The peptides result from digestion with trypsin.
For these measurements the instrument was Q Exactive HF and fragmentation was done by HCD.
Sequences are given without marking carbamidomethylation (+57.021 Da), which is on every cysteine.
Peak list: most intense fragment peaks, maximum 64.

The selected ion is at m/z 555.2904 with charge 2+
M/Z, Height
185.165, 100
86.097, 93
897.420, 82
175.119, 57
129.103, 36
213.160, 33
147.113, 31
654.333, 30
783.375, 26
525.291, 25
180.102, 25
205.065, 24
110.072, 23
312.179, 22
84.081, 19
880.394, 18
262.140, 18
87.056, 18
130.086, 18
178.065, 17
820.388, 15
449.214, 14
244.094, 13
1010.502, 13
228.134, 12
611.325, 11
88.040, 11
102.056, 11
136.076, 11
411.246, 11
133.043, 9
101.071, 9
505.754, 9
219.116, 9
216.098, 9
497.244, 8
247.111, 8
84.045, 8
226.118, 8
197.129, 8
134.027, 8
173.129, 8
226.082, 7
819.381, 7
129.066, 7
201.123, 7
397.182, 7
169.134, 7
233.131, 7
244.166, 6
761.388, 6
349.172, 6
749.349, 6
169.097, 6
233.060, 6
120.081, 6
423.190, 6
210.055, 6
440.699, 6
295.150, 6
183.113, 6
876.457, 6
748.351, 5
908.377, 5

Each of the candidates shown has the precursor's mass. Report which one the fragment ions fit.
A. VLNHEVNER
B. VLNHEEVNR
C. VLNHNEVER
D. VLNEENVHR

D, i.e. VLNEENVHR. A count of matched b and y ions gives 7 for A, 7 for B, 7 for C and 11 for D.

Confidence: very strong, 99%
Assigned peaks:
y1 175.119
y2 312.179
y3 411.246
y4 525.291
y5 654.333
y6 783.375
y7 897.420
y7²⁺ 449.214
y8 1010.502
y8²⁺ 505.754
b2 213.160
y2-NH3 295.150
y7-NH3 880.394
y7-NH3²⁺ 440.699
y8-NH3²⁺ 497.244
a2 185.165
int. NE-CO 216.098
int. NE-H2O 226.082
int. LN 228.134
int. NE 244.094
Imm-E-H2O 84.045
Imm-L/I 86.097
Imm-N 87.056
Imm-E 102.056
Imm-H 110.072